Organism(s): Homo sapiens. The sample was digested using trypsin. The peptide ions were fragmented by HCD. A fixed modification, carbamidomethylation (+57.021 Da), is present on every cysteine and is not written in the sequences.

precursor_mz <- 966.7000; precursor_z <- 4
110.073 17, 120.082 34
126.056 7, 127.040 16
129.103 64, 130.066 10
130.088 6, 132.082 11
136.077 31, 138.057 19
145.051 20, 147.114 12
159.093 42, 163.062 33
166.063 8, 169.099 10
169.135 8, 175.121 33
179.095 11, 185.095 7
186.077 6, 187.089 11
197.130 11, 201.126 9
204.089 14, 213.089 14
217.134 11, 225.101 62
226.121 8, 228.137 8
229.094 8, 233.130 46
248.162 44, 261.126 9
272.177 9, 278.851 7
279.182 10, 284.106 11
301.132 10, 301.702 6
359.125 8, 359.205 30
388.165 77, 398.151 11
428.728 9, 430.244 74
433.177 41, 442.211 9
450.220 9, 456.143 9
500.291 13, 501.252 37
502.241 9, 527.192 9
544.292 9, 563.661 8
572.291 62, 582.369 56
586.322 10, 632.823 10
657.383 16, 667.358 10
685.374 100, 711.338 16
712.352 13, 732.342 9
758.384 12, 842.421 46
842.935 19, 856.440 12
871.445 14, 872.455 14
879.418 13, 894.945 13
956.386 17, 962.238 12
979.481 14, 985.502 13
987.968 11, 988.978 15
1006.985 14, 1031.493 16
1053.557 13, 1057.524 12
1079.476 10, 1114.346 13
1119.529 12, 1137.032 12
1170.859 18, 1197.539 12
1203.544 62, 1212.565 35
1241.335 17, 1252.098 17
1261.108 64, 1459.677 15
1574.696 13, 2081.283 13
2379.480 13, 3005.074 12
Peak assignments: y1 +K (147.114); y2 +T (248.162); y4 +SD (450.220); y6 +NF (711.338); y10 (1203.544); y12 +KQ (1459.677); y13 +D (1574.696); y15(2+) +LT (894.945); y16(2+) +W (987.968); b2 +SH (225.101); b3 +Y (388.165); b4 +L (501.252); b5 +A (572.291); b6 +L (685.374); b7 +W (871.445); b8 +N (985.502); y1-H2O (129.103); y1-NH3 (130.088); y21-NH3(2+) (1252.098); b6-H2O (667.358); b10-NH3 (1212.565); b19-NH3(2+) (1137.032); a5 (544.292); a6 (657.383); int. NN(deam)E (359.125); int. DPYG (433.177); int. PYGDIW (732.342); imm(H) (110.073); imm(F) (120.082); imm(Y) (136.077); imm(W) (159.093); b7 M+1 (872.455)
Top hit: SHYLALWNN(deam)EDPYGDIWLTDKQPEEHNFSDTK
Posterior probability: 0.65
Other contenders: SHYLALWNNEDPYGDIWLTDKQ(deam)PEEHNFSDTK [0.20]
Species: Homo sapiens
Observed mass: 3862.771 Da